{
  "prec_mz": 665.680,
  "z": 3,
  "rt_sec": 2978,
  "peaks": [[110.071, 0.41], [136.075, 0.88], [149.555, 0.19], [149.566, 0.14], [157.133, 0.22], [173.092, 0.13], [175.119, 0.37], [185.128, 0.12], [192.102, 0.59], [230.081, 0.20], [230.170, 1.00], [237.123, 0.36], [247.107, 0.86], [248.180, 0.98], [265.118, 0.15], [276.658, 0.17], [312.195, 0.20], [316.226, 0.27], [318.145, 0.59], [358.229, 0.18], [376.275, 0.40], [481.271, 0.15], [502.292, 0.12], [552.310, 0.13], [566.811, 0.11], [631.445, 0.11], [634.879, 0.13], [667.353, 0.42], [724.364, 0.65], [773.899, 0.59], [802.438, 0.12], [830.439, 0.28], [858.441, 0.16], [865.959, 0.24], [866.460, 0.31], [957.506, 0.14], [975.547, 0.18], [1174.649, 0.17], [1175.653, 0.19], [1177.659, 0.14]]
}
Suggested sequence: YTALVDAEEQEDVK[TMT6plex]R
Assignment confidence: 99%
PTMs: a TMT 6/10/11-plex tag on K14
Theoretical neutral mass: 1994.0159 Da
Explained intensity: 58%
Protein: ATP synthase peripheral stalk subunit d, mitochondrial (ATP5PD, A0A8D0MU98)
Species: Sus scrofa
Residues whose order the peaks leave open: Y1-T2, D6-E8, Q10-D12, V13-K14
What each peak is: 175.119 = y(1), 631.445 = y(3), 316.226 = y(3)++, 502.292 = y(6)++, 566.811 = y(7)++, 724.364 = y(10)++, 773.899 = y(11)++, 830.439 = y(12)++, 865.959 = y(13)++, 265.118 = b(2), 247.107 = b(2)-H2O, 318.145 = b(3)-H2O, 237.123 = a(2), 157.133 = int. AL-CO, 173.092 = int. TA, 185.128 = int. AL, 136.075 = immonium Y, 230.170 = whole tag, 866.460 = y(13)++ isotope

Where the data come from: Taxonomy: Sus scrofa domesticus. Experimental condition: strain: Large White; material: myocardial tissue. Proteins were cut into peptides with trypsin. Run on Orbitrap Fusion, fragmented with HCD.